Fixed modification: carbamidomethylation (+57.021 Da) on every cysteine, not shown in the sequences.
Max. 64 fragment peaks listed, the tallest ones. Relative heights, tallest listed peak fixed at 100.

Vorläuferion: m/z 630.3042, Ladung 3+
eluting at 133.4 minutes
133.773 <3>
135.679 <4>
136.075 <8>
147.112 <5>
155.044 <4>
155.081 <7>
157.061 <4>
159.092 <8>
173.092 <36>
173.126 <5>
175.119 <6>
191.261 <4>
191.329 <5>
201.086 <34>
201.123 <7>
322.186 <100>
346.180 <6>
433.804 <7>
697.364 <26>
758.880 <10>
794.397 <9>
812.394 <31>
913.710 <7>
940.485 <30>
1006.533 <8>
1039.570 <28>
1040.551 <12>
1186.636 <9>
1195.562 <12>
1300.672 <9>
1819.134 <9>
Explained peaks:
y2	322.186
a2	173.092
b2	201.086
y6	812.394
y7	940.485
y8	1039.570
y5	697.364
y12++	758.880
y13++	794.397
y9	1186.636
y10	1300.672
y1	175.119
Putative peptide: AETASENFVKDFLDFR (0.99)
PTMs: none; Elemental formula: C85H125N21O28; Theoretical neutral mass: 1887.9003 Da; Error: -5.0 ppm; Share of listed intensity explained: 72%; Bonds covered: 11 of 15; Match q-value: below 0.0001; From protein: SH2B adapter protein 1,SH2B adapter protein 3 (MEDL_36598, A0A8S3SY93); Organism: Mytilus edulis; Neutral mass: 1887.891 Da; Order not fixed by the main ion series: A1-E2, S5-E6, F12-D14

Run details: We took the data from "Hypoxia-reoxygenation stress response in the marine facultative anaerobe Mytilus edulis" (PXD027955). The biological material was derived from Mytilus edulis. Conditions of this sample: material: digestive gland mitochondria; extract: phosphoprotein enrichment; treatment: hypoxia-reoxygenation (10 min anoxia, 15 min reoxygenation). Enzyme: trypsin. The instrument in this experiment was Q Exactive.